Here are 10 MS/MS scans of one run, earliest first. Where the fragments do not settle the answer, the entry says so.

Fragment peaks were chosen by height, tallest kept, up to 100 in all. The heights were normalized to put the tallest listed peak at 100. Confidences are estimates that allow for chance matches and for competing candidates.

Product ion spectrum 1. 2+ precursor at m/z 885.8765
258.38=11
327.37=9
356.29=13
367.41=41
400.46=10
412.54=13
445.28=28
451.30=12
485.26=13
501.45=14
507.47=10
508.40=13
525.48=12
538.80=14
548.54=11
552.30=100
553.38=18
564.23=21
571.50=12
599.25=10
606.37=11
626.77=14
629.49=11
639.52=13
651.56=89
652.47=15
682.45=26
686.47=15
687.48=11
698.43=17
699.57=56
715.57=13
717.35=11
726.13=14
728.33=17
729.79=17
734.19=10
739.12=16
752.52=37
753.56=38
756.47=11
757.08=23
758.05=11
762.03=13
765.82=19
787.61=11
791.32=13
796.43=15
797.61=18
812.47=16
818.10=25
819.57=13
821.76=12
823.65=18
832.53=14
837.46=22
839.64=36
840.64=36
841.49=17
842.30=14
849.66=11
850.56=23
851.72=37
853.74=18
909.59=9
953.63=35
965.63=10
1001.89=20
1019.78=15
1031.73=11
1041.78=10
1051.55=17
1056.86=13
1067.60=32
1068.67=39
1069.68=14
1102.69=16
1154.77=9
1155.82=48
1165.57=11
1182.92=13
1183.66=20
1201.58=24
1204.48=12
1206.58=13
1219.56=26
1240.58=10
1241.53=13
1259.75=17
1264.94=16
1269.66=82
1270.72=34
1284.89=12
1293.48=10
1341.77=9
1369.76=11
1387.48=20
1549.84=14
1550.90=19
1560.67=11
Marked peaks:
  367.41 y3+
  552.30 y6+
  651.56 y7+
  752.52 y8+
  839.64 y9+
  953.63 y10+
  1068.67 y11+
  1155.82 y12+
  1269.66 y13+
  699.57 y14++
  756.47 y16++
  1219.56 b13+
  356.29 b5-H2O+
  485.26 b6-NH3+
  599.25 b7-NH3+
  686.47 b8-NH3+
  1201.58 b13-H2O+
  1549.84 b17-H2O+
  553.38 y6+ iso1
  652.47 y7+ iso1
  1069.68 y11+ iso1
  1270.72 y13+ iso1
Candidate: DGSGGQNSN[+0.9840]NSTVGGAYGK - more likely than not or DGSGGQN[+0.9840]SNNSTVGGAYGK - less likely
The site of the modification is ambiguous.

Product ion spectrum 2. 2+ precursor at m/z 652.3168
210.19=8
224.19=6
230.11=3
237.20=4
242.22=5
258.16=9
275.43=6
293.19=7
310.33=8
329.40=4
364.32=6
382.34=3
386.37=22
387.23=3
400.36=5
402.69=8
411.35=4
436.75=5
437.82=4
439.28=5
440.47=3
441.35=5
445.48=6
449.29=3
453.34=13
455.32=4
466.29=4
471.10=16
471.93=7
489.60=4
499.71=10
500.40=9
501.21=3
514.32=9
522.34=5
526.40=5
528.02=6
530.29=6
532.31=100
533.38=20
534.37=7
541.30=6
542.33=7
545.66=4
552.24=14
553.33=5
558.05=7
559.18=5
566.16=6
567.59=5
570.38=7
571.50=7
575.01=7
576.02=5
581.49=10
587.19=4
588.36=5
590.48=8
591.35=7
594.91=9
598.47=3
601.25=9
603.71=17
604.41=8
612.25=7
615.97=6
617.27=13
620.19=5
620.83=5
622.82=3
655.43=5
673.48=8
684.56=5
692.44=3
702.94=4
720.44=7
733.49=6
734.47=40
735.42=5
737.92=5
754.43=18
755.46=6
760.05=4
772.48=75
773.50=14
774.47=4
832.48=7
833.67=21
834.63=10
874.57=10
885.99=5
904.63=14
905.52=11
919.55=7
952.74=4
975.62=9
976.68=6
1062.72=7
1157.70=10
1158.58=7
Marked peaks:
  275.43 y2+
  532.31 y4+
  734.47 y6+
  833.67 y7+
  904.63 y8+
  975.62 y9+
  1062.72 y10+
  242.22 b3+
  329.40 b4+
  400.36 b5+
  471.10 b6+
  570.38 b7+
  772.48 b9+
  1157.70 b12+
  514.32 y4-H2O+
  594.91 y12-H2O++
  224.19 b3-H2O+
  382.34 b5-H2O+
  453.34 b6-H2O+
  754.43 b9-H2O+
  533.38 y4+ iso1
  735.42 y6+ iso1
  755.46 b9-H2O+ iso1
  773.50 b9+ iso1
  834.63 y7+ iso1
  976.68 y9+ iso1
  1158.58 b12+ iso1
Candidate: PGSSAAVSDPC[+57.0215]KK - almost certain
Mods: carbamidomethylation on C11

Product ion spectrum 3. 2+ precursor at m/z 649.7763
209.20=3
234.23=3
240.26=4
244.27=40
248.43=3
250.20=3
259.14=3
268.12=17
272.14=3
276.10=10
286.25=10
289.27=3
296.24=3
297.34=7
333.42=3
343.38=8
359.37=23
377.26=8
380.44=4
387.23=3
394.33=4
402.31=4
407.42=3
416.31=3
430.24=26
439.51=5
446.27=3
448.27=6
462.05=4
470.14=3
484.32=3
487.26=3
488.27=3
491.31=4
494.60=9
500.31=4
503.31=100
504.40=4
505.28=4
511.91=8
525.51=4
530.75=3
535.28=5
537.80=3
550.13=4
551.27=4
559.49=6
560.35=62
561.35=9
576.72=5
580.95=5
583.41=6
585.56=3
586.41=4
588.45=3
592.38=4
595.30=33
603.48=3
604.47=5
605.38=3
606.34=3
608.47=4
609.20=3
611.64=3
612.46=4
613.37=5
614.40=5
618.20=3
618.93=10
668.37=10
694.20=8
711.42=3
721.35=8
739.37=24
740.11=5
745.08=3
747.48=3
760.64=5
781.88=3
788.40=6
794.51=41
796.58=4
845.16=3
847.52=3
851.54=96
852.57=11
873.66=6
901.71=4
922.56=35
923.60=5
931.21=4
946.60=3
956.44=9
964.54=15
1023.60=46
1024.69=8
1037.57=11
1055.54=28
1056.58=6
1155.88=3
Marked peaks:
  244.27 y2+
  343.38 y3+
  503.31 y4+
  560.35 y5+
  794.51 y7+
  851.54 y8+
  922.56 y9+
  1023.60 y10+
  276.10 b2+
  377.26 b3+
  448.27 b4+
  505.28 b5+
  668.37 b6+
  739.37 b7+
  956.44 b9+
  1055.54 b10+
  259.14 b2-NH3+
  430.24 b4-H2O+
  487.26 b5-H2O+
  488.27 b5-NH3+
  721.35 b7-H2O+
  1037.57 b10-H2O+
  711.42 a7+
  504.40 y4+ iso1
  561.35 y5+ iso1
  852.57 y8+ iso1
  923.60 y9+ iso1
  1024.69 y10+ iso1
  1056.58 b10+ iso1
Candidate: N[+0.9840]C[+57.0215]TAGYAGC[+57.0215]VPK - almost certain
Mods: deamidation on N1, carbamidomethylation on C2 and carbamidomethylation on C9

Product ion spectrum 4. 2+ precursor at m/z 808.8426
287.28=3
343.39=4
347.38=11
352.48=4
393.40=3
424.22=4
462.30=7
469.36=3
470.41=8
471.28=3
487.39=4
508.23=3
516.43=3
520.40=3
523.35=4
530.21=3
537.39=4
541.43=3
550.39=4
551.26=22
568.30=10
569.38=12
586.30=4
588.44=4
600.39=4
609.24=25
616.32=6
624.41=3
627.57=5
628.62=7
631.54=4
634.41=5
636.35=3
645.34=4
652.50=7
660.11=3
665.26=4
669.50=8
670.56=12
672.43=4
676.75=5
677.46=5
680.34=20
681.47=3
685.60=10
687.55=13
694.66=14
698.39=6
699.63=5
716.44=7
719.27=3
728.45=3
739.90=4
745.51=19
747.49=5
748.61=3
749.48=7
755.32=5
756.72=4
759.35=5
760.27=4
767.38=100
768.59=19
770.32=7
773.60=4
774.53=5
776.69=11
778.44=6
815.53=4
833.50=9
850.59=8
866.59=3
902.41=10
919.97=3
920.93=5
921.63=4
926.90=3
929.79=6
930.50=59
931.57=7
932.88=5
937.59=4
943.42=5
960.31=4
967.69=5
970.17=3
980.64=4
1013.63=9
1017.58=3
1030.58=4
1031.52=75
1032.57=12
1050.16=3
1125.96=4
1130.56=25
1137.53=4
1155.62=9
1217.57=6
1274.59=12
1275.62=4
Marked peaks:
  347.38 y3+
  462.30 y4+
  609.24 y5+
  680.34 y6+
  767.38 y7+
  930.50 y8+
  1031.52 y9+
  1130.56 y10+
  1217.57 y11+
  1274.59 y12+
  694.66 y13++
  343.39 b3+
  487.39 b5+
  586.30 b6+
  687.55 b7+
  850.59 b8+
  937.59 b9+
  1155.62 b11+
  749.48 y7-H2O+
  685.60 y13-H2O++
  469.36 b5-H2O+
  568.30 b6-H2O+
  569.38 b6-NH3+
  669.50 b7-H2O+
  833.50 b8-NH3+
  1137.53 b11-H2O+
  681.47 y6+ iso1
  931.57 y8+ iso1
  1032.57 y9+ iso1
  1275.62 y12+ iso1
Candidate: DNLGSVTYSAM[+15.9949]N[+0.9840]DGR - highly likely
Mods: oxidation on M11 and deamidation on N12

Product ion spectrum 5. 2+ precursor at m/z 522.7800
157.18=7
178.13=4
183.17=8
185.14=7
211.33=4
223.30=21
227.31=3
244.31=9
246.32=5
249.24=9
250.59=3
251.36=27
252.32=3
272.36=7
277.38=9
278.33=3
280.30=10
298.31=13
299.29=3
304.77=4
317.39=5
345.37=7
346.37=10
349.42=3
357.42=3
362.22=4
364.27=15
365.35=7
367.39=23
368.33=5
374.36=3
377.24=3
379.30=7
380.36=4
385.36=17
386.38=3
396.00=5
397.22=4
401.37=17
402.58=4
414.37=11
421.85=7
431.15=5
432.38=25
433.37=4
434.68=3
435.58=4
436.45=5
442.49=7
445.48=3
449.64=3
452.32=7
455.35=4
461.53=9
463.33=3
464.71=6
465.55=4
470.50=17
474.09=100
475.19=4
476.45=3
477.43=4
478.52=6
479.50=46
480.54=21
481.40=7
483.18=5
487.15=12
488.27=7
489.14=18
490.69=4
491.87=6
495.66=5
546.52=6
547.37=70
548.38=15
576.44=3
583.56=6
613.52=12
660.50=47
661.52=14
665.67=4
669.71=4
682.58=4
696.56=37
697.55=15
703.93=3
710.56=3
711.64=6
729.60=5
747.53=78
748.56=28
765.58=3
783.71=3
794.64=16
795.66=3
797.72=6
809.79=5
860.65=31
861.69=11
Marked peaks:
  244.31 y2+
  345.37 y3+
  432.38 y4+
  547.37 y5+
  660.50 y6+
  747.53 y7+
  860.65 y8+
  479.50 y9++
  185.14 b2+
  298.31 b3+
  385.36 b4+
  613.52 b6+
  227.31 y2-NH3+
  414.37 y4-H2O+
  280.30 b3-H2O+
  367.39 b4-H2O+
  157.18 a2+
  357.42 a4+
  470.50 y9-H2O++ or a5+
  368.33 b4-H2O+ iso1
  386.38 b4+ iso1
  433.37 y4+ iso1
  548.38 y5+ iso1
  661.52 y6+ iso1
  748.56 y7+ iso1
  861.69 y8+ iso1
Candidate: SPLSIN[+0.9840]STPK - almost certain
Mods: deamidation on N6

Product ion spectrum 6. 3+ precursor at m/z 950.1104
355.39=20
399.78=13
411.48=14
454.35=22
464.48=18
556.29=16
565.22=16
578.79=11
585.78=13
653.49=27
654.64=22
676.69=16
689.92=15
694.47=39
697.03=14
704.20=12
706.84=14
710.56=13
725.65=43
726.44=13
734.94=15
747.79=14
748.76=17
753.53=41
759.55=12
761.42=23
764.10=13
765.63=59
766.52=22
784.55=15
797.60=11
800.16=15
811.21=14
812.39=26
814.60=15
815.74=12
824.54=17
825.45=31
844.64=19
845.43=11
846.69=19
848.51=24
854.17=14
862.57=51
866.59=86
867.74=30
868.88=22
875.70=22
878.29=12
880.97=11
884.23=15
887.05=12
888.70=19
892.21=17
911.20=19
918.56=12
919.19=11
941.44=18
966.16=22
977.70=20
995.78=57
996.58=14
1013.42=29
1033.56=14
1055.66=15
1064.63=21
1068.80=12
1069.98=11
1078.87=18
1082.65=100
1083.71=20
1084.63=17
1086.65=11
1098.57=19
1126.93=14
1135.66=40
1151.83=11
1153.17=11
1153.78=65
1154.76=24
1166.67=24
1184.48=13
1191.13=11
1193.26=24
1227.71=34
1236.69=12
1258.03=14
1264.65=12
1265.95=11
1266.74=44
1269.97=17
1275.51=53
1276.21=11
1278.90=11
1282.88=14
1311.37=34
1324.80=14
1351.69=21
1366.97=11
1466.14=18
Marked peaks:
  464.48 y4+
  694.47 y6+
  765.63 y7+
  866.59 y8+
  995.78 y9+
  1082.65 y10+
  1153.78 y11+
  1013.42 y19++
  1191.13 y22++
  1275.51 y24++
  753.53 b7+
  824.54 b8+
  884.23 b17++
  1193.26 b23++
  1236.69 b24++
  1351.69 b26++
  1064.63 y10-H2O+
  1135.66 y11-H2O+
  1227.71 b24-H2O++
  848.51 y8-H2O+ or b16++
  766.52 y7+ iso1
  867.74 y8+ iso1
  1083.71 y10+ iso1
  1154.76 y11+ iso1
Candidate: VEAPAE[+57.0215]VAKPESEATEASETAETSTEK - about even or [+57.0215]-VEAPAEVAKPESEATEASETAETSTEK - less likely or VEAPAEVAKPE[+57.0215]SEATEASETAETSTEK - less likely
The site of the modification is ambiguous.

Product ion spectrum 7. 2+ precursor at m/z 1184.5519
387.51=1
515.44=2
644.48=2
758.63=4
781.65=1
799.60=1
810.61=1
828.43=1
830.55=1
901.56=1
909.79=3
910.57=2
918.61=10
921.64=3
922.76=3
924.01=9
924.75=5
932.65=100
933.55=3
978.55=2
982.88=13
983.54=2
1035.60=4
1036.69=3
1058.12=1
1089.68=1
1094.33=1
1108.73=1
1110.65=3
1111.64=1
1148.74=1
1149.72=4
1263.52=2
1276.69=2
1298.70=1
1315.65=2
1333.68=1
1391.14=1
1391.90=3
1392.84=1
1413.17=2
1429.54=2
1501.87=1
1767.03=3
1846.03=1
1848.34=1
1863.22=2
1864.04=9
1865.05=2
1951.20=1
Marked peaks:
  515.44 y4+
  644.48 y5+
  758.63 y6+
  921.64 y7+
  1035.60 y8+
  1148.74 y9+
  1276.69 y10+
  1863.22 y15+
  982.88 y16++
  978.55 b9+
  1333.68 b12+
  1315.65 b12-H2O+
  1036.69 y8+ iso1
Candidate: SSTETPPS[+27.9949]YNQLNYNENLLR - more likely than not or SSTET[+27.9949]PPSYNQLNYNENLLR - less likely
The site of the modification is ambiguous.

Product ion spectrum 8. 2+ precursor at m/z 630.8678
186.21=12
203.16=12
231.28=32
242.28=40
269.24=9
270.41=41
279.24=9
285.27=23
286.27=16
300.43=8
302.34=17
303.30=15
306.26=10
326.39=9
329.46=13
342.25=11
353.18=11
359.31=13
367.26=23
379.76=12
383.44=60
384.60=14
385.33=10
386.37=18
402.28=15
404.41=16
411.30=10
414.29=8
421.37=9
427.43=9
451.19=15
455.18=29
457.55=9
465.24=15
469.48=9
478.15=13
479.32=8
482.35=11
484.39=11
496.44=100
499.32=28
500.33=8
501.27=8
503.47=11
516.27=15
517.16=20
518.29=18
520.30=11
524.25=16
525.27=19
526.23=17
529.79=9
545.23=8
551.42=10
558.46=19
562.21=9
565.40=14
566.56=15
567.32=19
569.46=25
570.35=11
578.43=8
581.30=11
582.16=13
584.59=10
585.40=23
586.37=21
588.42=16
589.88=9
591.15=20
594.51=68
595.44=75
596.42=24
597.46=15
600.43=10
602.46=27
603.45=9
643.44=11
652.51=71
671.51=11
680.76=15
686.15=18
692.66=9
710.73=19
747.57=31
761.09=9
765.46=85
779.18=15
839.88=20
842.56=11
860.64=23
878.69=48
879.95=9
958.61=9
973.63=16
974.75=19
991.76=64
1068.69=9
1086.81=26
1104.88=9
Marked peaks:
  404.41 y3+
  551.42 y4+
  652.51 y5+
  765.46 y6+
  878.69 y7+
  991.76 y8+
  1104.88 y9+
  270.41 b2+
  383.44 b3+
  710.73 b6+
  1086.81 b9+
  386.37 y3-H2O+
  860.64 y7-H2O+
  974.75 y8-NH3+
  692.66 b6-H2O+
  242.28 a2+
  496.44 b4+ or y8++
  384.60 b3+ iso1
Candidate: [+57.0215]-VLLLLTM[+15.9949]TQR - more likely than not

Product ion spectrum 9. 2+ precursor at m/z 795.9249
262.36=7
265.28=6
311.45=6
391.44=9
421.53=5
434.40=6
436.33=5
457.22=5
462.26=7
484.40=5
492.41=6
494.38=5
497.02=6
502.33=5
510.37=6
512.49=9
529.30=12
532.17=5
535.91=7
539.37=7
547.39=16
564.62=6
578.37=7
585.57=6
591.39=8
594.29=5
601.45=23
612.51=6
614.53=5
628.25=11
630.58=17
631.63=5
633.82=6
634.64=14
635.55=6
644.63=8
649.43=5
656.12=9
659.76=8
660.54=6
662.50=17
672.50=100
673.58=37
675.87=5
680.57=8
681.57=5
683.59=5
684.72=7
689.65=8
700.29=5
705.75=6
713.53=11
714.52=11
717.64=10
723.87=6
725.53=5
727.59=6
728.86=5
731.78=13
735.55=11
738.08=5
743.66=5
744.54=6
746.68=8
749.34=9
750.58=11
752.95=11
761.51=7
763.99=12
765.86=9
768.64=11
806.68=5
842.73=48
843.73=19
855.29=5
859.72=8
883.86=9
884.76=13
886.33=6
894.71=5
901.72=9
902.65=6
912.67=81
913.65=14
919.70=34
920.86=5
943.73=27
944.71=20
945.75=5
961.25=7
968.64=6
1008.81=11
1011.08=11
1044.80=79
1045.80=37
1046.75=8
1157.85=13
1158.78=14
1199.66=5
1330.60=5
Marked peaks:
  262.36 y2+
  391.44 y3+
  672.50 y6+
  842.73 y8+
  943.73 y9+
  1044.80 y10+
  1157.85 y11+
  434.40 b4+
  547.39 b5+
  806.68 b8+
  919.70 b9+
  768.64 y7-NH3+
  634.64 y12-H2O++
  630.58 b6-H2O+
  901.72 b9-H2O+
  673.58 y6+ iso1
  843.73 y8+ iso1
  920.86 b9+ iso1
  944.71 y9+ iso1
  1045.80 y10+ iso1
Candidate: FASQITTGIPIAESR - almost certain
Mods: none

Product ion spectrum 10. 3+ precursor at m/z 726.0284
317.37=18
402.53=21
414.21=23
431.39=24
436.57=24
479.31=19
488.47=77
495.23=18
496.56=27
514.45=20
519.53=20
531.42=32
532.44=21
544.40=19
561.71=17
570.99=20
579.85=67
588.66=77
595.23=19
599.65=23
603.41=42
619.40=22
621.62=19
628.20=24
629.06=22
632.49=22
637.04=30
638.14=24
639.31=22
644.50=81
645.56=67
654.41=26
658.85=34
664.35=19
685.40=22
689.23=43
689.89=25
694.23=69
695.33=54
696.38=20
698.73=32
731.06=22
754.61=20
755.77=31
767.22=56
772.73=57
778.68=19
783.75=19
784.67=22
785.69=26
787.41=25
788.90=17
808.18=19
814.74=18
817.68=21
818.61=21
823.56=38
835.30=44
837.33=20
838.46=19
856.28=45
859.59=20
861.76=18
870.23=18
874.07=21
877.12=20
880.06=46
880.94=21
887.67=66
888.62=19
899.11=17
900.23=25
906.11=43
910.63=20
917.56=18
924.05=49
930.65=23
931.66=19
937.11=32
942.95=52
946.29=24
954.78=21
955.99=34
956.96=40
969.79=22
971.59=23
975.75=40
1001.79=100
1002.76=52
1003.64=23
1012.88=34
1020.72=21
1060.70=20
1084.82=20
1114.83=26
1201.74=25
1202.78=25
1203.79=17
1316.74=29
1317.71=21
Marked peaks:
  402.53 y3+
  531.42 y4+
  644.50 y5+
  772.73 y6+
  887.67 y7+
  1001.79 y8+
  1114.83 y9+
  975.75 b8+
  488.47 b8++
  588.66 b10++
  767.22 b13++
  823.56 b14++
  514.45 y4-NH3+
  754.61 y6-H2O+
  694.23 b12-H2O++
  814.74 b14-H2O++
  888.62 y7+ iso1
  1002.76 y8+ iso1
Candidate: HKHSQELN[+0.9840]SINDQLENLR - about even or HKHSQ[+0.9840]ELNSINDQLENLR - less likely or HKHSQELNSIN[+0.9840]DQLENLR - less likely
The site of the modification is ambiguous.

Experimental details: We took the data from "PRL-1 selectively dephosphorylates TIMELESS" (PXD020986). Source species: Drosophila melanogaster. tagged TIM or PER with kinases, plus PRL-1 or PRL-1 dsRNA. Experimental condition: strain: S2; material: cells, immunoprecipitated gel band. The protease here was trypsin. The measurements used LTQ Orbitrap Elite as the mass spectrometer and CID for fragmentation. Fragment masses are of low resolution, good to about 0.5 m/z.